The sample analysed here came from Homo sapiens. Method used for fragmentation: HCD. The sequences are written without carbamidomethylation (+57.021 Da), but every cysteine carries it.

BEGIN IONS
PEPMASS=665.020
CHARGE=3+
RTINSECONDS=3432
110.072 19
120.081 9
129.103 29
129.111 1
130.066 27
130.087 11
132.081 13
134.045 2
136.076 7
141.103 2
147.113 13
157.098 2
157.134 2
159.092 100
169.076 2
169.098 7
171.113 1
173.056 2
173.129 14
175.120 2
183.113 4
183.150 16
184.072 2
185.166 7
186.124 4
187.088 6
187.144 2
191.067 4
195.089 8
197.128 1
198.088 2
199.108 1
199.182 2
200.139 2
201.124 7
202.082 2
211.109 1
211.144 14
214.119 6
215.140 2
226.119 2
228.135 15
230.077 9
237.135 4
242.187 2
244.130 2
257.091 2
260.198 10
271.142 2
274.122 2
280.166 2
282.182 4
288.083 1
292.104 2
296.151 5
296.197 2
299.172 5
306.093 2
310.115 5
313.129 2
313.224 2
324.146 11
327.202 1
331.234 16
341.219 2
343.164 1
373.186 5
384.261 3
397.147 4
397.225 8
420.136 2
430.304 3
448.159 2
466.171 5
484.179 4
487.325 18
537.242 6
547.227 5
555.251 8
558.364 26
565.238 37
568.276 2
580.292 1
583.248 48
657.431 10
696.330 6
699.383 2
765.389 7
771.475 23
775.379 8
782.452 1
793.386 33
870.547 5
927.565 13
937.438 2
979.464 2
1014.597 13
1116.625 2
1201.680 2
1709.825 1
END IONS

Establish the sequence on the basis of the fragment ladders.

Converting the precursor at m/z 665.020 (3+) to neutral mass gives 1992.038 Da.

Here is the y series, read from the C-terminus and starting from water plus a proton (19.018):
y1 147.113: +128.095 = K
y2 260.198: +113.085 = L/I
y3 331.234: +71.036 = A
y4 430.304: +99.070 = V
y5 487.325: +57.021 = G
y6 558.364: +71.039 = A
y7 657.431: +99.067 = V
y8 771.475: +114.044 = N
y9 870.547: +99.072 = V
y10 927.565: +57.018 = G
y11 1014.597: +87.032 = S
MH+ - last y ion: 978.45 = an unassigned stretch

Stepping through the b ions from the N-terminus, beginning from a proton (1.007):
b2 195.089: +194.082 = maybe G + H; order not shown
b3 310.115: +115.026 = D
b4 397.147: +87.032 = S
b5 484.179: +87.032 = S
b6 583.248: +99.069 = V
b8 793.386: +210.138 = maybe L/I + P; order not shown
b9 979.464: +186.078 = W

That gives (194.082 Da)DSSV(210.138 Da)WSGVNVAGVALK; these steps do not settle the rest. Read L as L or I.

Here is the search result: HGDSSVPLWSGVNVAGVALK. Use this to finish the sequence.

194.082: HG, 194.080 by calculation
210.138: PL, 210.137 by calculation
Total: 1992.043 Da calculated, 1992.038 Da from the precursor.

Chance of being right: 0.90
Peak annotations:
147.113,y1 +K
260.198,y2 +L
331.234,y3 +A
430.304,y4 +V
487.325,y5 +G
558.364,y6 +A
657.431,y7 +V
771.475,y8 +N
870.547,y9 +V
927.565,y10 +G
1014.597,y11 +S
195.089,b2 +HG
310.115,b3 +D
397.147,b4 +S
484.179,b5 +S
583.248,b6 +V
793.386,b8 +PL
979.464,b9 +W
129.103,y1-H2O
130.087,y1-NH3
242.187,y2-H2O
313.224,y3-H2O
292.104,b3-H2O
466.171,b5-H2O
565.238,b6-H2O
775.379,b8-H2O
555.251,a6
765.389,a8
157.098,int GV
171.113,int VA
173.056,int GD
183.150,int PL-CO
186.124,int VN-CO
197.128,int VP
211.144,int PL
214.119,int VN
226.119,int SGV-H2O
228.135,int VAG
244.130,int SGV
271.142,int GVN
299.172,int AGVA
327.202,int VAGV
341.219,int GVAL
397.225,int PLW
110.072,Imm-H
159.092,Imm-W